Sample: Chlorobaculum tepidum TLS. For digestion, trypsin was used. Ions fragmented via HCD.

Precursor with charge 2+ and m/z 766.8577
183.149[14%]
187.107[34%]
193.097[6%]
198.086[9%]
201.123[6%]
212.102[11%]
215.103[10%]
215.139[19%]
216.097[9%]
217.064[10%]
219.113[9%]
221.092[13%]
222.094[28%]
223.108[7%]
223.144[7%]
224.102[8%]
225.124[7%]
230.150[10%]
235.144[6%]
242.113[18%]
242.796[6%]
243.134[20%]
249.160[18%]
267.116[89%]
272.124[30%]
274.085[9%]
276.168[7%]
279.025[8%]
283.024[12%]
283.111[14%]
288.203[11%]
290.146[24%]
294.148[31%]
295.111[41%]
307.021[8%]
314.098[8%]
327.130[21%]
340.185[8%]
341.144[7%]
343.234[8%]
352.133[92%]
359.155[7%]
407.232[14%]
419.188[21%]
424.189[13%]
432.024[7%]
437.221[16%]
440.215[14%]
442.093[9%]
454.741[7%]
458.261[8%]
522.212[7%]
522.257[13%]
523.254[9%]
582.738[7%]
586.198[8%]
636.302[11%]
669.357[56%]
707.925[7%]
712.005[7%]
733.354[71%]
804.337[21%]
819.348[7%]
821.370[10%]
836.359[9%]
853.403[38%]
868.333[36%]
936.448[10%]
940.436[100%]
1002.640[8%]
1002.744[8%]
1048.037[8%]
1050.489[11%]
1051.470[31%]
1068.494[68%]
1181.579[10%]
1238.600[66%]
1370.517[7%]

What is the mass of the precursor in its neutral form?
1531.701 Da, i.e. (m/z − 1.00728) × 2.

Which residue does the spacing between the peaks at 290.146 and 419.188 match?
Observed 129.042, residue mass 129.043, matched to glutamate (E).

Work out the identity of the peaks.
193.097: int(YG-CO); 198.086: int(QS-H2O); 215.139: int(IE-CO); 216.097: int(QS); 221.092: int(YG); 225.124: int(IE-H2O); 243.134: int(IE); 267.116: a2+; 290.146: y2+; 295.111: b2+; 352.133: b3+; 419.188: y3+; 836.359: b8-H2O+; 853.403: y7+; 940.436: y8+; 1050.489: y9-H2O+; 1051.470: y9-NH3+; 1068.494: y9+; 1181.579: y10+; 1238.600: y11+

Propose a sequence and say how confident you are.
MYGLQSSSFIEDR
Assignment confidence: 99%

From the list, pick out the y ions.
y2, y3, y7, y8, y9, y10 and y11.